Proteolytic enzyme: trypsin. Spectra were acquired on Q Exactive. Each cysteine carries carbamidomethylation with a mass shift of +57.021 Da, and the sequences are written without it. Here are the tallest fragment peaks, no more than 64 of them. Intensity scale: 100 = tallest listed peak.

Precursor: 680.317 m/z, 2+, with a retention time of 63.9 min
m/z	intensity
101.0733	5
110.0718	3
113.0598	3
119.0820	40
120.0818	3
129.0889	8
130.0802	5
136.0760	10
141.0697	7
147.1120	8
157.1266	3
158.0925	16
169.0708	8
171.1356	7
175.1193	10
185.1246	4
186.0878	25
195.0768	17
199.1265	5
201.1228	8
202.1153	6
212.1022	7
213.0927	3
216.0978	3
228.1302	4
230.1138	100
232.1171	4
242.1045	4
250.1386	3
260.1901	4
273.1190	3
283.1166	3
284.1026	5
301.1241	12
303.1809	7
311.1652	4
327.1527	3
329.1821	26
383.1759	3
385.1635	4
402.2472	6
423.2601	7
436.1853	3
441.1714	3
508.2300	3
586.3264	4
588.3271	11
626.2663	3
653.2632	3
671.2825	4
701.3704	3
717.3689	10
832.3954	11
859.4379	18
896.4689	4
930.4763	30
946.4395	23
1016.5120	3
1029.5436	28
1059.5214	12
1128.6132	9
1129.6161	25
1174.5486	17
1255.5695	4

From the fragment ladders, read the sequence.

A precursor at m/z 680.317 with charge 2+ means a neutral mass of 1358.619 Da.

y ions, from the C-terminus, starting at water plus a proton (19.018):
y1 175.1193: +156.1015 = R
y2 303.1809: +128.0616 = Q
y3 402.2472: +99.0663 = V
y4 588.3271: +186.0799 = W
y5 717.3689: +129.0418 = E
y6 832.3954: +115.0265 = D
y7 946.4395: +114.0441 = N
y8 1059.5214: +113.0819 = L/I
y9 1174.5486: +115.0272 = D
What remains between the final y ion and the whole peptide (MH+)? 185.08 = possibly A + N, or G + Q (order not shown)

The steps fix (185.08 Da)DLNDEWVQR, where a mass stands for residues that they leave open. Mass does not tell L from I, so L stands for either.

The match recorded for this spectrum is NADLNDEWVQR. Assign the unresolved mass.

NA accounts for the 185.08 gap (calc. 185.080).
Whole peptide: calculated 1358.621 Da, measured 1358.619.

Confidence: 99%
Explained peaks: {"158.09": "a2+", "175.12": "y1+", "186.09": "b2+", "273.12": "a3+", "303.18": "y2+", "402.25": "y3+", "588.33": "y4+", "717.37": "y5+", "832.40": "y6+", "946.44": "y7+", "1059.52": "y8+", "1174.55": "y9+"}